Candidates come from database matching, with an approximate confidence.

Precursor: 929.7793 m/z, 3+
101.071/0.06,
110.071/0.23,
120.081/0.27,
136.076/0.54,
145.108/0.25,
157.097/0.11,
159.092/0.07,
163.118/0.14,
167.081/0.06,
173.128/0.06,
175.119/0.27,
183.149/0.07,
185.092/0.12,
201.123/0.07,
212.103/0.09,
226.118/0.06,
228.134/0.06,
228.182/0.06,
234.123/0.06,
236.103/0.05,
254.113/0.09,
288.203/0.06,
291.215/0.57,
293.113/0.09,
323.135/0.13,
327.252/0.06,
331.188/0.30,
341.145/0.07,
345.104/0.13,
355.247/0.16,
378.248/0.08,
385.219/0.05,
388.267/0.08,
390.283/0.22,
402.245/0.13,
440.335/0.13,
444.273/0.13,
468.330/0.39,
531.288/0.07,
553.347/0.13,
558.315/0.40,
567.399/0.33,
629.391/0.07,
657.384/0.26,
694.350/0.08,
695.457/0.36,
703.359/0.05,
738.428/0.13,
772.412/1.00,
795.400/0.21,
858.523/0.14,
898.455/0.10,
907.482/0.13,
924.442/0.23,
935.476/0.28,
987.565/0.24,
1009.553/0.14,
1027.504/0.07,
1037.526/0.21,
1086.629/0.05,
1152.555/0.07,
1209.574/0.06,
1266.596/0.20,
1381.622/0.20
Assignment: [iTRAQ4plex]-WINVDYPSSSINGGDIETYENIR as its M+1 isotope - very likely
PTMs: an iTRAQ 4-plex tag on the N-terminus
Calculated monoisotopic mass: 2785.3317 Da
Observed mass: 2786.316 Da (M+1 peak)
Residues the ladder does not order: P7-N12
Annotation:
- 175.12: y1
- 288.20: y2
- 402.25: y3
- 531.29: y4
- 694.35: y5
- 795.40: y6
- 924.44: y7
- 1037.53: y8
- 1152.56: y9
- 1209.57: y10
- 1266.60: y11
- 331.19: b1
- 444.27: b2
- 558.32: b3
- 657.38: b4
- 772.41: b5
- 935.48: b6
- 385.22: y3-NH3
- 629.39: a4
- 907.48: a6
- 157.10: int. PS-CO
- 167.08: int. PS-H2O
- 173.13: int. SI-CO
- 185.09: int. PS
- 201.12: int. SI
- 228.13: int. IN
- 293.11: int. YE
- 136.08: imm. Y
- 159.09: imm. W
- 145.11: tag ion

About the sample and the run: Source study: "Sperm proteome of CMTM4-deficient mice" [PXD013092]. The biological source of the sample is Mus musculus. Experimental condition: material: sperm; itraq mix: Cmtm4 knockout and wild type. Proteolytic enzyme: trypsin. The spectra were recorded on Q Exactive.